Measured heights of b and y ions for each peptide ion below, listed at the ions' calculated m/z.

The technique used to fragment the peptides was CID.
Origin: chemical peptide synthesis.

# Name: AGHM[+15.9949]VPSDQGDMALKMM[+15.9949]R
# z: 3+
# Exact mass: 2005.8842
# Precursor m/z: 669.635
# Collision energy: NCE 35
mz	Relative	Ion
227.101	21	y(3)²⁺
266.125	84	b(3)
291.149	13	y(4)²⁺
305.144	25	b(6)²⁺
322.154	81	y(2)
383.209	51	y(6)²⁺
406.174	85	b(8)²⁺
413.160	127	b(4)
448.729	211	y(7)²⁺
453.195	91	y(3)
470.203	113	b(9)²⁺
506.243	68	y(8)²⁺
512.229	302	b(5)
534.754	42	y(9)²⁺
556.227	117	b(11)²⁺
581.290	187	y(4)
598.783	202	y(10)²⁺
609.281	42	b(6)
656.296	42	y(11)²⁺
694.374	92	y(5)
696.313	14	b(7)
699.812	40	y(12)²⁺
713.808	56	b(14)²⁺
748.339	999	y(13)²⁺
765.411	177	y(6)
777.856	31	b(15)²⁺
797.873	325	y(14)²⁺
811.340	168	b(8)
843.376	23	b(16)²⁺
871.391	386	y(15)²⁺
896.451	69	y(7)
916.894	58	b(17)²⁺
939.399	33	b(9)
939.920	33	y(16)²⁺
968.431	18	y(17)²⁺
996.420	16	b(10)
1011.478	8	y(8)
1068.500	38	y(9)
1111.447	60	b(11)
1313.525	13	b(13)
1398.617	5	y(12)
1426.609	14	b(14)
1495.670	14	y(13)

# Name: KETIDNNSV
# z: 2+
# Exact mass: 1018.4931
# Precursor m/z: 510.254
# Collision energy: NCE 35
mz	Relative	Ion
205.118	185	y(2)
258.145	59	b(2)
294.155	2	b(5)²⁺
319.161	46	y(3)
351.177	7	b(6)²⁺
359.193	106	b(3)
408.198	81	b(7)²⁺
433.204	142	y(4)
451.714	999	b(8)²⁺
472.277	464	b(4)
548.231	262	y(5)
587.304	154	b(5)
661.315	78	y(6)
701.346	92	b(6)
762.363	58	y(7)
815.389	341	b(7)
891.405	5	y(8)
902.421	289	b(8)

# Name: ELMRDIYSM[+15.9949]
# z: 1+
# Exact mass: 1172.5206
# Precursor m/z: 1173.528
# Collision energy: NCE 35
mz	Relative	Ion
374.174	6	b(3)
416.149	12	y(3)
529.233	22	y(4)
530.276	265	b(4)
644.260	30	y(5)
645.302	733	b(5)
758.387	161	b(6)
800.361	40	y(6)
921.450	244	b(7)
931.401	83	y(7)
1008.482	999	b(8)
1044.485	507	y(8)

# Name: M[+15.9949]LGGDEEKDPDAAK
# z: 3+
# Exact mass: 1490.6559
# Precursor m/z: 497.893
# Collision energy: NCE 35
mz	Relative	Ion
147.113	4	y(1)
202.611	1	y(4)²⁺
218.150	5	y(2)
251.137	14	y(5)²⁺
261.127	53	b(2)
289.187	59	y(3)
308.650	8	y(6)²⁺
318.148	7	b(3)
372.698	23	y(7)²⁺
375.170	3	b(4)
404.214	6	y(4)
437.219	93	y(8)²⁺
438.692	5	b(8)²⁺
490.197	12	b(5)
501.267	72	y(5)
501.741	72	y(9)²⁺
544.732	1	b(10)²⁺
559.254	7	y(10)²⁺
587.765	62	y(11)²⁺
602.245	36	b(11)²⁺
616.294	999	y(6)
619.239	23	b(6)
637.764	9	b(12)²⁺
672.818	117	y(13)²⁺
673.282	117	b(13)²⁺
744.389	6	y(7)
748.282	8	b(7)
873.431	2	y(8)
876.377	2	b(8)
991.404	5	b(9)
1002.474	1	y(9)
1088.456	1	b(10)

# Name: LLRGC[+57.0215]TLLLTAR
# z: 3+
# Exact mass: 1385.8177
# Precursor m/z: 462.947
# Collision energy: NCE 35
mz	Relative	Ion
175.119	93	y(1)
192.142	1	b(3)²⁺
227.175	332	b(2)
230.648	80	y(4)²⁺
246.156	131	y(2)
287.190	194	y(5)²⁺
347.204	692	y(3)
351.192	133	b(6)²⁺
383.277	16	b(3)
394.255	344	y(7)²⁺
407.734	999	b(7)²⁺
460.288	37	y(4)
464.276	7	b(8)²⁺
474.271	11	y(8)²⁺
502.781	6	y(9)²⁺
520.818	453	b(9)²⁺
571.342	118	b(10)²⁺
573.372	923	y(5)
580.832	51	y(10)²⁺
600.329	51	b(5)
637.374	131	y(11)²⁺
686.456	68	y(6)
701.376	229	b(6)
814.460	364	b(7)
927.544	73	b(8)

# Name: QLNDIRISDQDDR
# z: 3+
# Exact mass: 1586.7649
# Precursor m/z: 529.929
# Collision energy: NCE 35
mz	Relative	Ion
175.119	59	y(1)
203.090	7	y(3)²⁺
242.150	31	b(2)
267.119	8	y(4)²⁺
290.146	217	y(2)
324.633	11	y(5)²⁺
356.193	21	b(3)
368.149	32	y(6)²⁺
405.173	47	y(3)
424.691	67	y(7)²⁺
427.248	10	b(7)²⁺
471.220	81	b(4)
502.741	470	y(8)²⁺
533.231	21	y(4)
559.283	999	y(9)²⁺
584.304	22	b(5)
592.307	4	b(10)²⁺
616.797	130	y(10)²⁺
648.258	105	y(5)
649.820	74	b(11)²⁺
673.818	255	y(11)²⁺
707.334	25	b(12)²⁺
730.360	23	y(12)²⁺
735.290	77	y(6)
740.405	5	b(6)
848.374	26	y(7)
853.489	1	b(7)
940.521	1	b(8)

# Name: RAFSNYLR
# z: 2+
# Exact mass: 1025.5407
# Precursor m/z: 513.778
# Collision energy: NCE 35
mz	Relative	Ion
175.119	526	y(1)
228.146	42	b(2)
283.158	9	y(4)²⁺
288.203	48	y(2)
288.648	48	b(5)²⁺
370.180	61	b(6)²⁺
375.214	86	b(3)
400.208	18	y(6)²⁺
426.722	41	b(7)²⁺
451.266	78	y(3)
462.246	80	b(4)
565.309	54	y(4)
576.289	395	b(5)
652.341	153	y(5)
739.352	722	b(6)
799.410	374	y(6)
852.436	999	b(7)
870.447	648	y(7)

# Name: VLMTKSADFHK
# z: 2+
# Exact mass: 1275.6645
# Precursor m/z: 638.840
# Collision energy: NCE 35
mz	Relative	Ion
213.160	112	b(2)
284.172	45	y(2)
287.175	2	b(5)²⁺
309.156	18	y(5)²⁺
344.200	46	b(3)
352.672	5	y(6)²⁺
366.210	2	b(7)²⁺
423.723	1	b(8)²⁺
431.240	641	y(3)
445.248	178	b(4)
467.243	139	y(8)²⁺
497.257	54	b(9)²⁺
532.763	505	y(9)²⁺
546.267	76	y(4)
565.787	391	b(10)²⁺
573.343	124	b(5)
589.305	194	y(10)²⁺
617.304	364	y(5)
660.375	69	b(6)
704.336	640	y(6)
731.412	76	b(7)
832.431	271	y(7)
846.439	999	b(8)
933.479	355	y(8)
993.507	141	b(9)
1064.519	228	y(9)
1130.566	262	b(10)
1177.603	7	y(10)

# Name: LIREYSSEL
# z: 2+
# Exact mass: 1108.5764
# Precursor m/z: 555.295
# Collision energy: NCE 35
mz	Relative	Ion
227.175	51	b(2)
261.145	52	y(2)
338.195	1	b(5)²⁺
348.177	75	y(3)
381.711	6	b(6)²⁺
383.277	168	b(3)
425.227	31	b(7)²⁺
435.209	113	y(4)
489.748	999	b(8)²⁺
498.753	23	y(8)²⁺
512.319	65	b(4)
598.272	26	y(5)
675.382	264	b(5)
727.314	70	y(6)
762.414	225	b(6)
849.446	274	b(7)
883.416	196	y(7)
978.489	468	b(8)
996.500	25	y(8)

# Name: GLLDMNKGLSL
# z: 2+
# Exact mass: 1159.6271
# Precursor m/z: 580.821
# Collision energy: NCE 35
mz	Relative	Ion
171.113	19	b(2)
219.134	467	y(2)
259.171	1	y(5)²⁺
284.197	91	b(3)
316.192	2	y(6)²⁺
332.218	13	y(3)
381.713	11	y(7)²⁺
389.239	32	y(4)
399.224	90	b(4)
415.215	20	b(8)²⁺
439.226	4	y(8)²⁺
471.758	77	b(9)²⁺
495.768	472	y(9)²⁺
515.273	628	b(10)²⁺
517.334	52	y(5)
530.264	124	b(5)
552.310	24	y(10)²⁺
631.377	218	y(6)
644.307	36	b(6)
762.418	204	y(7)
772.402	99	b(7)
829.424	51	b(8)
877.445	366	y(8)
942.508	999	b(9)
990.529	117	y(9)
1029.540	138	b(10)
1103.613	1	y(10)

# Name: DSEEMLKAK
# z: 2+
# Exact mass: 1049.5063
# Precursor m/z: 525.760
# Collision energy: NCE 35
mz	Relative	Ion
147.113	1	y(1)
203.066	58	b(2)
218.150	141	y(2)
230.168	5	y(4)²⁺
332.109	42	b(3)
346.245	197	y(3)
360.210	19	y(6)²⁺
417.189	14	b(7)²⁺
424.731	175	y(7)²⁺
452.708	20	b(8)²⁺
459.329	299	y(4)
461.151	135	b(4)
468.247	999	y(8)²⁺
590.369	429	y(5)
592.192	108	b(5)
705.276	116	b(6)
719.412	534	y(6)
833.371	32	b(7)
848.455	215	y(7)
904.408	162	b(8)
935.487	6	y(8)

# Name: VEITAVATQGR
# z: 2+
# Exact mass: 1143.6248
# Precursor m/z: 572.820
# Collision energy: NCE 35
mz	Relative	Ion
175.119	11	y(1)
229.118	272	b(2)
232.140	185	y(2)
342.202	158	b(3)
351.698	3	y(7)²⁺
360.199	263	y(3)
402.222	12	y(8)²⁺
443.250	153	b(4)
458.764	156	y(9)²⁺
461.247	719	y(4)
514.287	561	b(5)
523.285	28	y(10)²⁺
532.284	924	y(5)
613.356	591	b(6)
631.352	999	y(6)
684.393	483	b(7)
702.389	332	y(7)
785.440	167	b(8)
803.437	518	y(8)
913.499	246	b(9)
916.521	429	y(9)
970.520	47	b(10)
1045.564	7	y(10)

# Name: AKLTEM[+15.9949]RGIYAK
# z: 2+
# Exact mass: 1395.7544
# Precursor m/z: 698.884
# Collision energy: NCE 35
mz	Relative	Ion
200.139	16	b(2)
218.150	41	y(2)
313.223	42	b(3)
354.214	12	y(6)²⁺
381.213	194	y(3)
414.271	27	b(4)
427.731	13	y(7)²⁺
452.239	3	b(8)²⁺
492.253	6	y(8)²⁺
494.297	55	y(4)
508.781	80	b(9)²⁺
542.776	67	y(9)²⁺
543.314	159	b(5)
551.319	100	y(5)
590.313	308	b(10)²⁺
599.318	549	y(10)²⁺
625.832	552	b(11)²⁺
663.366	58	y(11)²⁺
690.349	999	b(6)
707.420	30	y(6)
846.450	44	b(7)
854.455	237	y(7)
903.472	20	b(8)
983.498	69	y(8)
1016.556	356	b(9)
1084.546	208	y(9)
1179.619	233	b(10)
1197.630	128	y(10)
1250.656	139	b(11)